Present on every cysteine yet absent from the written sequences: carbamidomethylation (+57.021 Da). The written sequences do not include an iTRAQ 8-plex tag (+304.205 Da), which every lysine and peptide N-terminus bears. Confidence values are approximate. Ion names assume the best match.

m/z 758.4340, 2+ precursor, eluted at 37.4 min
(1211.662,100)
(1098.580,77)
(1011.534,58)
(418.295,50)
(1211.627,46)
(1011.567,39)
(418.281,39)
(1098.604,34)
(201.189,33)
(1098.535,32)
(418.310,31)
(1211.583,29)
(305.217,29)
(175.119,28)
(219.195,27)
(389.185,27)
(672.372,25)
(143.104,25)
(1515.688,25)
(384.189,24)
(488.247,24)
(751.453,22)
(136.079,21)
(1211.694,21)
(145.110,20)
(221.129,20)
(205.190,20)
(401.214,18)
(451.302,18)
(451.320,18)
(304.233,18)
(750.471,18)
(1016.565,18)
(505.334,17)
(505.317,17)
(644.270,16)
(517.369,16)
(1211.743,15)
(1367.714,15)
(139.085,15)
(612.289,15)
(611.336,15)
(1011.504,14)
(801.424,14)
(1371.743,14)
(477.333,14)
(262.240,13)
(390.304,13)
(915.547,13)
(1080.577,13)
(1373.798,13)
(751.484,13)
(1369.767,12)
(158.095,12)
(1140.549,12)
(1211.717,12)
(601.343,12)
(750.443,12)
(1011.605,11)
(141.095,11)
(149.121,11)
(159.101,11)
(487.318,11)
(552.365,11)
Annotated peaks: {"y(1)": 175.119, "y(3)": 401.214, "y(4)": 488.247, "y(6)": 672.372, "y(7)": 801.424, "y(9)": 1011.534, "y(10)": 1098.580, "b(1)": 418.295, "b(2)": 505.334, "b(6)": 915.547, "y(1)-NH3": 158.095, "y(3)-NH3": 384.189, "y(10)-H2O": 1080.577, "b(2)-H2O": 487.318, "a(1)": 390.304, "a(2)": 477.333, "int(PLEALS)": 611.336}
Call: LSPLEALSPER
Estimated confidence: very high
Modifications: only the fixed ones
Chemical formula: C60[13C]7H114N17[15N]O21
Explained intensity: 29%
From protein: WDFY family member 4 (WDFY4, A0ABI7WG71)
Order not fixed by the main ion series: P3-L4, P9-E10

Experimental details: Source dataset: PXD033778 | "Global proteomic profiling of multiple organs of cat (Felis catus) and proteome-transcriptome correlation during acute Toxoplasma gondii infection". The sample analysed here came from Felis catus. The protein sample was treated with trypsin for digestion. Acquisition was done on TripleTOF 5600.